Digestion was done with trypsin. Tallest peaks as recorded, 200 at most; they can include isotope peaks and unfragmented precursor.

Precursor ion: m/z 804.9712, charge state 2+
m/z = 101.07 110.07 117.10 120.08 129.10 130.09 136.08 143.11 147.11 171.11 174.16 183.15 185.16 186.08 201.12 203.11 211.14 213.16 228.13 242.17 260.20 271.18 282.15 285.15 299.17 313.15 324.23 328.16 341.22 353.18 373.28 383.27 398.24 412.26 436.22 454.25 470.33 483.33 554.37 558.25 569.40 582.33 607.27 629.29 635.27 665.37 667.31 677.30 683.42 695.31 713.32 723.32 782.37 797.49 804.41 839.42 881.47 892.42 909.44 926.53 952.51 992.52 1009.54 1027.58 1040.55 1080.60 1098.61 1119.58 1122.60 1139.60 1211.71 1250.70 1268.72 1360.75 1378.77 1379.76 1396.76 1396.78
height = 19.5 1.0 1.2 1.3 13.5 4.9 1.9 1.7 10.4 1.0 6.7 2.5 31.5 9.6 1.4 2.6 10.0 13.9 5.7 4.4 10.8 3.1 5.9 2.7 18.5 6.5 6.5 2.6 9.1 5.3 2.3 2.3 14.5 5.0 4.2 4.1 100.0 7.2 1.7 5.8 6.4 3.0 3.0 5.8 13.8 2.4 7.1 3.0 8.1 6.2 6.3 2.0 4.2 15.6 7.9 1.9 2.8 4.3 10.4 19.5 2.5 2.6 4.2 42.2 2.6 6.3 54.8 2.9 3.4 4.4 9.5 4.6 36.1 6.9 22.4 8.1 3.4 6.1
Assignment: LVQGLATENNVPLIK (almost certain, 99%)
Mods: none
Molecular formula: C72H125N19O22
Theoretical neutral mass: 1607.9247 Da
Bond coverage: 12 of 14
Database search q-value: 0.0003
Precursor neutral mass: 1607.928 Da
Marked peaks: 101.07 imm(Q), 130.09 y1-NH3, 147.11 y1, 171.11 int GL, 185.16 a2, 213.16 b2, 228.13 int VQ, 260.20 y2, 299.17 int QGL, 324.23 int PLI, 328.16 int NNV, 341.22 b3, 373.28 y3, 398.24 b4, 470.33 y4, 569.40 y5, 797.49 y7, 926.53 y8, 1027.58 y9, 1040.55 b10, 1080.60 y10-H2O, 1098.61 y10, 1122.60 b11-NH3, 1139.60 b11, 1211.71 y11, 1250.70 y12-H2O, 1268.72 y12, 1378.77 y13-H2O, 1379.76 y13-NH3, 1396.78 y13